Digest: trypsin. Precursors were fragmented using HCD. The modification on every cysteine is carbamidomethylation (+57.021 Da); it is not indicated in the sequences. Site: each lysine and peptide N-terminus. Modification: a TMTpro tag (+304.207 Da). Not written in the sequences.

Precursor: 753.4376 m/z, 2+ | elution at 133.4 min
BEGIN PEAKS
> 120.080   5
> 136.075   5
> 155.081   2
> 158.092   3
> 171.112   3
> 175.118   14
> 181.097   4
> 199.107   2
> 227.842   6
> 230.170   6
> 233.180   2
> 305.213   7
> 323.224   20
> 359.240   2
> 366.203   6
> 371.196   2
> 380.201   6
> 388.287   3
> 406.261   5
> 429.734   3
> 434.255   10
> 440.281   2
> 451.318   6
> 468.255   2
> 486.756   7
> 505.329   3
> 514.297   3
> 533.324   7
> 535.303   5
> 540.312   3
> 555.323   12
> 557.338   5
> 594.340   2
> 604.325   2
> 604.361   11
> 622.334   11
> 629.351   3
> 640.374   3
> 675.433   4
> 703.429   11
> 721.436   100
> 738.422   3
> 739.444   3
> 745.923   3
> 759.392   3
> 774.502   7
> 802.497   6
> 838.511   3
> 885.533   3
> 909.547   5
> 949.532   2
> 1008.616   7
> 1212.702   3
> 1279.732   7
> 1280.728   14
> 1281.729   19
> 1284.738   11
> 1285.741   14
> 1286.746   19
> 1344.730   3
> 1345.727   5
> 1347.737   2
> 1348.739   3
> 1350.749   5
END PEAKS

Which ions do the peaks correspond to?
158.092: y(1)-NH3 | 175.118: y(1) | 305.213: whole tag | 359.240: y(3) | 406.261: a(1) | 434.255: b(1) | 505.329: a(2) | 533.324: b(2) | 540.312: y(5)-NH3 | 557.338: y(5) | 604.361: b(3) | 640.374: y(6)-CH4SO | 675.433: a(4) | 703.429: b(4) | 721.436: p-CH4SO++ | 739.444: y(7)-CH4SO | 774.502: a(5) | 802.497: b(5) | 838.511: y(8)-CH4SO | 885.533: b(6)-CH4SO | 909.547: y(9)-CH4SO | 949.532: b(6) | 1008.616: y(10)-CH4SO

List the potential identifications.
- EVAVVM(+15.99)PTLAR | 0.99

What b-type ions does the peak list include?
b1, b2, b3, b4, b5 and b6.

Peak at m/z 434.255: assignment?
Assignment for m/z 434.255: b(1), i.e. the first residue (E), charge 1+.

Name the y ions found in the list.
y1, y3 and y5.